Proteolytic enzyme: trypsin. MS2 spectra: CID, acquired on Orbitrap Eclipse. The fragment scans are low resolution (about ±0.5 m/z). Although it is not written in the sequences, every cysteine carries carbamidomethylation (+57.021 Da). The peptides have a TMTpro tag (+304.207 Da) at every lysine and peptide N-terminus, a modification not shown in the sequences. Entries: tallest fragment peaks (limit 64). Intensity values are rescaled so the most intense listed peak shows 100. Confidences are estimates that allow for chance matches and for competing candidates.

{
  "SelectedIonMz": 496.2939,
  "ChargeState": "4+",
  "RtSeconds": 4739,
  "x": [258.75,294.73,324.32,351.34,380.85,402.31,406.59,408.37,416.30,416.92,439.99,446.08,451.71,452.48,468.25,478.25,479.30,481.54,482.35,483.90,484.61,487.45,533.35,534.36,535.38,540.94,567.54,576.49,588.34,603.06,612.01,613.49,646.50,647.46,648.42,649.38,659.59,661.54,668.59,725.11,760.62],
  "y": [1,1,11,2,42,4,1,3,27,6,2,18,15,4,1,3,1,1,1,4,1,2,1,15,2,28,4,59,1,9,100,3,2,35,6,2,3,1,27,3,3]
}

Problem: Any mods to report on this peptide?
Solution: No, there is none to report.

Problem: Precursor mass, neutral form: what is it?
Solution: A neutral mass of 1981.146 Da follows from (m/z − 1.00728) × 4.

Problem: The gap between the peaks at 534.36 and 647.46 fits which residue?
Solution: gap=113.10; residue=leucine or isoleucine (L/I); residue mass=113.08

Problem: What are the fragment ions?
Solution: 540.94 is y6²⁺; 576.49 is y7²⁺; 612.01 is y8²⁺; 408.37 is y8³⁺; 668.59 is y9²⁺; 446.08 is y9³⁺; 725.11 is y10²⁺; 483.90 is y10³⁺; 534.36 is b2; 647.46 is b3; 324.32 is b3²⁺; 760.62 is b4; 380.85 is b4²⁺; 567.54 is y7-H2O²⁺; 603.06 is y8-H2O²⁺; 659.59 is y9-H2O²⁺; 451.71 is b6²⁺ or y1; 535.38 is b2 iso1; 648.42 is b3 iso1

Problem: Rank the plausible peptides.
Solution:
  TQILAASYELHK: 99%

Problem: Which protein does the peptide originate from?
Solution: Spectrin beta chain, non-erythrocytic 1 (SPTBN1, Q01082), residues 1798 to 1809.

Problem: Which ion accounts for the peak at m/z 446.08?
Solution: m/z 446.08 is labelled y9³⁺, which refers to the last 9 residues (LAASYELHK), charge 3+.